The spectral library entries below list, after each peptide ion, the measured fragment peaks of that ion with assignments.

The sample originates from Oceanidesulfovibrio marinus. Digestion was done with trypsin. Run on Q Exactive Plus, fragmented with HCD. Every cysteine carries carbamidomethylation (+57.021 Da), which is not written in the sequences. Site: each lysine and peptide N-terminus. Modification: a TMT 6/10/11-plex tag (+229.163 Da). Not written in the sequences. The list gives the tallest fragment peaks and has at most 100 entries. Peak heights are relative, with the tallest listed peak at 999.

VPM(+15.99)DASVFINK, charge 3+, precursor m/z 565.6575
102.055; 42
104.053; 42 "immonium M"
110.071; 75
120.081; 926 "immonium F"
133.043; 412
136.076; 794
141.102; 40
158.092; 50
159.113; 48
166.086; 183
173.128; 157
175.119; 251
183.112; 41
193.097; 72
201.123; 63
213.649; 64
219.148; 55
230.170; 412 "tag ion"
233.164; 254
247.108; 53
248.180; 70
256.092; 53
261.159; 61
263.084; 70
264.069; 76
280.111; 75
287.166; 169
295.661; 126
300.188; 41
301.207; 45
301.243; 59 "a1"
304.128; 88
305.160; 57
308.106; 161
309.090; 133
312.681; 57
323.183; 74
326.116; 395
328.666; 96
329.238; 322 "b1"
332.188; 95
337.180; 217
344.680; 331
346.186; 104
360.122; 79 "PM(+15.99)D internal"
376.275; 714 "y1"
379.725; 104
380.199; 151
382.710; 66
414.291; 56
414.709; 167
423.714; 96
443.281; 71
450.245; 56
464.244; 43
473.291; 115 "y2-NH3"
490.318; 999 "y2"
491.299; 630
501.287; 53
515.302; 180
533.290; 249
543.333; 146
573.325; 76 "b3"
580.330; 42
590.316; 97
590.370; 318
603.402; 480 "y3"
616.289; 132
616.342; 47
624.352; 56 "b4-CH4SO"
627.366; 89
644.381; 40
647.338; 47
663.368; 56
672.376; 342
673.365; 81
674.357; 40
678.367; 80
688.353; 245 "b4"
691.362; 336
691.419; 153
712.455; 44
740.450; 94
750.471; 430 "y4"
759.389; 69 "b5"
764.413; 40
776.453; 82
782.423; 58 "b6-CH4SO"
785.460; 186
804.448; 210
809.405; 60
828.411; 247 "b6-H2O"
842.481; 458
846.421; 175 "b6"
936.573; 49 "y6"
945.490; 185 "b7"
973.464; 66
1005.546; 60
1088.580; 58
1092.560; 63 "b8"
Conf.: 0.99

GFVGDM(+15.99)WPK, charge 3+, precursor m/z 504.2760
104.053; 19 "immonium M"
110.071; 812
120.081; 37 "immonium F"
132.080; 30
136.075; 15
149.045; 341
150.043; 82
158.092; 32
159.091; 504 "immonium W"
167.055; 581
168.054; 131
169.052; 21
170.060; 37
175.119; 173
220.783; 30
221.084; 68
222.084; 37
223.155; 32
225.042; 16
230.170; 133 "tag ion"
237.167; 180 "y2(2+)"
239.094; 150
248.180; 39
251.150; 35
259.140; 39
263.069; 16
281.050; 142
282.051; 153
283.049; 19
287.191; 15 "b1"
295.175; 23
298.212; 15
299.061; 909
300.061; 999
301.058; 144
306.127; 15
306.158; 95
320.090; 35
321.692; 20 "y3-NH3(2+)"
323.170; 29
341.017; 16
342.018; 22
344.975; 172
345.976; 247
346.972; 47
359.027; 133
360.028; 217
361.025; 58
375.272; 25
376.275; 214 "y1"
389.249; 29
398.729; 71
400.274; 20
400.984; 29
412.260; 80
412.726; 264
415.035; 131
416.036; 529
417.034; 96
418.994; 87
434.047; 19
434.262; 44 "b2"
448.765; 16
460.286; 137
464.746; 44
469.268; 63
472.325; 17
472.781; 21
473.327; 573 "y2"
473.751; 25
478.746; 14
482.943; 25 "parent-CH4SO(3+)"
486.324; 24
487.307; 63
487.748; 23
489.359; 34
515.301; 99
522.340; 23
533.327; 63 "b3"
550.856; 25
561.328; 19
564.854; 56
573.371; 327
590.349; 33 "b4"
598.342; 17
616.348; 97
633.385; 30
659.393; 72
669.377; 24
685.480; 55
686.453; 190
687.388; 333
702.405; 47
705.375; 236 "b5"
788.412; 46 "b6-CH4SO"
823.513; 30
824.448; 16
833.497; 15
849.483; 16
852.409; 107 "b6"
Conf.: 0.99

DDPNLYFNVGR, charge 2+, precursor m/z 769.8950
110.072; 21
112.087; 20 "immonium R-NH3"
115.053; 13
115.087; 12
119.949; 28
119.954; 12
120.081; 62 "immonium F"
133.043; 14
136.076; 92 "immonium Y"
157.108; 15 "y1-H2O"
158.092; 37 "y1-NH3"
159.092; 13
169.097; 15
173.150; 13
175.119; 146 "y1"
175.156; 14
176.160; 23
186.124; 15 "NV-CO internal"
188.159; 14
192.468; 26
192.478; 14
192.593; 13
212.103; 18 "PN internal"
214.119; 22 "NV internal"
215.114; 35 "y2-NH3"
220.798; 13
230.170; 158 "tag ion"
232.141; 34 "y2"
248.180; 78
262.118; 36 "FN internal"
273.212; 31
301.672; 12
314.182; 28 "y3-NH3"
331.212; 20
343.253; 12
345.196; 177 "b1"
362.224; 10
363.207; 23
376.276; 40
388.238; 78
392.705; 34
425.180; 13 "YFN internal"
425.265; 15
428.224; 29 "y4-NH3"
433.297; 19
442.213; 10 "b2-H2O"
444.302; 22
445.252; 26 "y4"
459.221; 41
460.223; 999 "b2"
474.238; 26
485.737; 12
536.258; 27
548.323; 17
592.319; 46 "y5"
617.322; 18
657.373; 20
658.840; 29
661.405; 16
661.918; 11
667.847; 32
671.321; 52 "b4"
674.877; 14
705.916; 45
715.376; 12
724.386; 10
732.370; 27
737.412; 14
748.434; 53
748.768; 70
749.105; 32
749.365; 18 "PNLYFN internal"
752.868; 11
755.381; 41 "y6"
756.403; 24 "a5"
756.463; 17
759.903; 14
760.889; 39 "parent-H2O(2+)"
761.383; 89 "parent-NH3(2+)"
772.430; 10
784.403; 109 "b5"
868.464; 24 "y7"
919.470; 18 "a6"
947.466; 83 "b6"
965.483; 15 "y8-NH3"
1062.536; 23 "y9-NH3"
1079.563; 701 "y9"
1094.530; 27 "b7"
1095.555; 30
1194.588; 67 "y10"
1208.560; 28
1309.613; 13
1310.621; 14
1363.628; 10
1364.650; 17
1380.647; 58
1381.646; 73
Conf.: 0.99

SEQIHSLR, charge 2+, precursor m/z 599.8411
101.071; 34 "immonium Q"
110.072; 340 "immonium H"
112.087; 73 "immonium R-NH3"
113.071; 46
115.087; 45
116.071; 46
143.964; 29
149.955; 98
149.963; 72
150.081; 63
150.087; 50
156.077; 54
157.108; 61 "y1-H2O"
157.133; 34
158.092; 103 "y1-NH3"
158.129; 36
173.129; 28 "SL-CO internal"
173.150; 29
175.119; 999 "y1"
175.156; 64
186.153; 32
201.124; 39 "SL internal"
220.767; 46
220.778; 268
225.098; 35 "HS internal"
230.170; 397 "tag ion"
232.141; 63
248.180; 153
271.176; 62 "y2-NH3"
271.525; 27
287.190; 38
287.563; 28
288.202; 92 "y2"
301.666; 46
317.202; 120 "b1"
335.211; 34
343.209; 56
358.209; 43 "y3-NH3"
375.234; 118 "y3"
376.274; 75
398.729; 74
412.727; 231 "b5(2+)"
441.741; 26 "y7(2+)"
442.247; 41
446.245; 214 "b2"
447.238; 177 "b6-H2O(2+)"
452.261; 42
456.242; 283 "b6(2+)"
486.277; 87
486.911; 35
487.273; 36
492.276; 158
495.267; 56 "y4-NH3"
498.785; 35
503.778; 128 "b7-H2O(2+)"
512.293; 149 "y4"
512.786; 79 "b7(2+)"
516.765; 39
517.278; 35
521.297; 50
521.786; 34
525.800; 36
532.790; 28
533.938; 54
535.305; 62
535.814; 100
536.265; 116
547.296; 147
557.849; 34
560.817; 65
567.286; 30
567.319; 35
567.813; 286
569.823; 127
570.276; 30
574.304; 223 "b3"
578.825; 34
581.823; 34
582.322; 64
584.834; 91
590.837; 412 "parent-H2O(2+)"
591.332; 602 "parent-NH3(2+)"
625.378; 71 "y5"
659.389; 39 "a4"
687.388; 296 "b4"
753.437; 104 "y6"
824.445; 155 "b5"
882.481; 67 "y7"
893.470; 68 "b6-H2O"
911.481; 103 "b6"
969.511; 147
1006.552; 59 "b7-H2O"
1024.547; 95
1027.525; 38
1040.547; 144
1041.551; 461
Conf.: 0.99

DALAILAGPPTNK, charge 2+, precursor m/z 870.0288
101.501; 21
101.504; 14
106.062; 18
114.066; 16
120.081; 28
157.133; 33 "AL-CO internal"
159.092; 13
175.156; 44
185.128; 79 "AL internal"
188.159; 16
217.500; 29
217.513; 24
217.626; 27
217.638; 24
230.170; 417 "tag ion"
233.164; 28
247.196; 17
248.181; 50
256.165; 24 "ALA internal"
261.159; 14
272.172; 18
273.212; 23
276.134; 39
281.583; 14
298.212; 81 "LAI internal"
301.659; 24
301.676; 19
313.243; 18
330.270; 23
345.196; 273 "b1"
345.219; 18
347.171; 19
367.196; 22
369.249; 25 "ALAI internal"
376.275; 256 "y1"
386.214; 40
388.238; 83 "a2"
389.218; 29
393.238; 87
416.233; 318 "b2"
460.256; 15
473.290; 18 "y2-NH3"
489.359; 32
490.316; 116 "y2"
501.322; 97 "a3"
529.272; 18
529.318; 552 "b3"
531.293; 17
572.361; 39 "a4"
591.366; 37 "y3"
599.354; 27
600.298; 26
600.314; 16
600.355; 999 "b4"
628.349; 35
685.377; 24
685.444; 83 "a5"
688.416; 150 "y4"
712.440; 19
713.439; 939 "b5"
723.440; 16
768.455; 18
784.477; 15
785.471; 860 "y5"
785.557; 23
791.471; 14
791.961; 15
798.530; 35 "a6"
824.483; 22 "y6-H2O"
825.467; 14 "y6-NH3"
826.524; 688 "b6"
826.656; 14
842.399; 17
842.493; 961 "y6"
842.588; 25
848.019; 31
861.027; 58 "parent-H2O(2+)"
861.522; 105 "parent-H2O(2+) 13C"
862.510; 17
873.033; 15
895.513; 13 "y7-H2O"
896.523; 14 "y7-H2O 13C"
897.561; 630 "b7"
913.424; 15
913.530; 624 "y7"
954.582; 391 "b8"
1009.594; 16 "y8-NH3"
1026.613; 551 "y8"
1049.010; 14
1095.578; 200
1139.696; 185 "y9"
1143.553; 14
1166.613; 38
1210.735; 156 "y10"
1323.821; 49 "y11"
1363.790; 21
1394.854; 54 "y12"
1509.883; 21
1564.902; 19
1581.921; 187
Conf.: 0.99